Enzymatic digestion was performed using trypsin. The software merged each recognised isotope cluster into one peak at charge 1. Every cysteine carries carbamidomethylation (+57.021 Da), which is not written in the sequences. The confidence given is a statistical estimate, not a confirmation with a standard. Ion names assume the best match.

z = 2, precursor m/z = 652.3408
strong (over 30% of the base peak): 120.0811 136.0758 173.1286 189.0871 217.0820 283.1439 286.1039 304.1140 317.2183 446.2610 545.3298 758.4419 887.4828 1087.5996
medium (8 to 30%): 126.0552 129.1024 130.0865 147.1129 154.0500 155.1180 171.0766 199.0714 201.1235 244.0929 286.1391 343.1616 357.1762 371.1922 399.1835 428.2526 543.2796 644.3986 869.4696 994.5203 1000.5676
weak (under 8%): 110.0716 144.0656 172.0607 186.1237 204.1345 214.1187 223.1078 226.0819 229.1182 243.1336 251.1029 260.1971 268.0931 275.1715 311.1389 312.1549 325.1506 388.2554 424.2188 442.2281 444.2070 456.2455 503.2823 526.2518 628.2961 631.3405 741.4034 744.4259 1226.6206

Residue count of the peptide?
It has 12 residues.

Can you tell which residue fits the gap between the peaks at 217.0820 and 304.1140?
The separation is 87.0320, consistent with serine (S) at residue mass 87.0320.

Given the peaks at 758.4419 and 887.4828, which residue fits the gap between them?
Here the gap is 129.0409, a match for glutamate (E) with its residue mass of 129.0426.

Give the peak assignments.
147.1129 [y_1 +K]; 260.1971 [y_2 +L]; 317.2183 [y_3 +G]; 446.2610 [y_4 +E]; 545.3298 [y_5 +V]; 644.3986 [y_6 +V]; 758.4419 [y_7 +N]; 887.4828 [y_8 +E]; 1000.5676 [y_9 +I]; 1087.5996 [y_10 +S]; 217.0820 [b_2 +SE]; 304.1140 [b_3 +S]; 129.1024 [y_1-H2O]; 130.0865 [y_1-NH3]; 428.2526 [y_4-H2O]; 869.4696 [y_8-H2O]; 199.0714 [b_2-H2O]; 286.1039 [b_3-H2O]; 399.1835 [b_4-H2O]; 189.0871 [a_2]; 173.1286 [int SI-CO]; 186.1237 [int NV-CO]; 201.1235 [int SI]; 214.1187 [int NV]; 226.0819 [int EN-H2O]; 229.1182 [int VE]; 243.1336 [int IE]; 244.0929 [int EN]; 286.1391 [int VEG]; 325.1506 [int ENV-H2O]; 343.1616 [int ENV]; 357.1762 [int IEN]; 442.2281 [int ENVV]; 444.2070 [int SIEN]; 456.2455 [int IENV]

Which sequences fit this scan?
1. SESIENVVEGLK: 99%

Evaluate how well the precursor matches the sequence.
Expected m/z 652.3406; deviation +0.3 ppm.

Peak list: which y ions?
y1, y2, y3, y4, y5, y6, y7, y8, y9 and y10.